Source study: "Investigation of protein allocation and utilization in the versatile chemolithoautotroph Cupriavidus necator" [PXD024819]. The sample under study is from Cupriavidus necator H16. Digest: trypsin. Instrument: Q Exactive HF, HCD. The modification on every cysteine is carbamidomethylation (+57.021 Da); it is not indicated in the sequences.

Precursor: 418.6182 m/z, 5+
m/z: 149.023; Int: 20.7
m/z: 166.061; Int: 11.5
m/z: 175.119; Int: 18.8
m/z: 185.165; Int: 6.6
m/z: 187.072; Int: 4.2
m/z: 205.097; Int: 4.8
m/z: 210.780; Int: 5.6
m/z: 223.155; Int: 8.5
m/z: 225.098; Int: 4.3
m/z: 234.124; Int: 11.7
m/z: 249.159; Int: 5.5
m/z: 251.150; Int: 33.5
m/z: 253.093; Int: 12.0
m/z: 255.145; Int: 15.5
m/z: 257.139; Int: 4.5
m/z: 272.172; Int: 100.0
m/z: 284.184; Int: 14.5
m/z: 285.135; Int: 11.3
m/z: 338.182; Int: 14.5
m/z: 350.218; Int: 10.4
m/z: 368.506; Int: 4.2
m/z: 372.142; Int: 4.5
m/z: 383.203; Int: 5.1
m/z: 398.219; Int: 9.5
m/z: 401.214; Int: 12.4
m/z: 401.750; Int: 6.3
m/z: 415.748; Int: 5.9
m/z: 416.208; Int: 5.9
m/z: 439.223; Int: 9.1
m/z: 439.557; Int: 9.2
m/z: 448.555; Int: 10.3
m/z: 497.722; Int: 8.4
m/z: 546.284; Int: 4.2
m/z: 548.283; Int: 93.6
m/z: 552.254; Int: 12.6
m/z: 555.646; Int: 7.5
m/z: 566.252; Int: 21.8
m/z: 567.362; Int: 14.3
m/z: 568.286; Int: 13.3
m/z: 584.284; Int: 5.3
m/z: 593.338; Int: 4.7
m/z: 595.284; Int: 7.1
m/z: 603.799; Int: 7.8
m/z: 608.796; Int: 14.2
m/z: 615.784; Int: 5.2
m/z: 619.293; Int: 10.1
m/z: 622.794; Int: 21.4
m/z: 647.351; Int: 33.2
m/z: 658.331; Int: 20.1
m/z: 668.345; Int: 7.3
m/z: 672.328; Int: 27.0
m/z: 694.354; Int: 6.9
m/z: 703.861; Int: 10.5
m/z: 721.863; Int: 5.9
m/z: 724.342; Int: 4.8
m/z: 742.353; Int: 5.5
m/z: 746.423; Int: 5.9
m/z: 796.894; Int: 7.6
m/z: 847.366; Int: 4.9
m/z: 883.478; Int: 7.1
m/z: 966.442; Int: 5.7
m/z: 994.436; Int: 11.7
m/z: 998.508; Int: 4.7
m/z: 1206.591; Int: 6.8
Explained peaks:
175.12,y1+ +R
272.17,y2+ +P
401.21,y3+ +E
548.28,y4+ +F
647.35,y5+ +V
746.42,y6+ +V
883.48,y7+ +H
998.51,y8+ +D
568.29,y9++ +H
668.35,y11++ +SI
703.86,y12++ +A
796.89,y14++ +GE
350.22,b3+ +VLH
546.28,b10++
1206.59,b11+ +D
603.80,b11++
672.33,b12++ +H
448.56,b12+++
721.86,b13++ +V
255.15,y2-NH3+
383.20,y3-H2O+
185.17,a2+
187.07,int GE
205.10,int FG
223.16,int LH-CO
225.10,int HD-CO
251.15,int LH
253.09,int HD
257.14,int HF-CO
285.14,int HF
338.18,int SIH
398.22,int LHF
Top candidate: VLHFGEASIHDHVVFEPR (99%)
PTMs: none
Monoisotopic mass: 2088.0541 Da
Intensity explained: 63%
Backbone bonds with an ion: 13 of 17
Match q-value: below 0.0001
Protein's organism: Cupriavidus necator
Residues the ladder does not order: V1-H3, G5-E6, S8-I9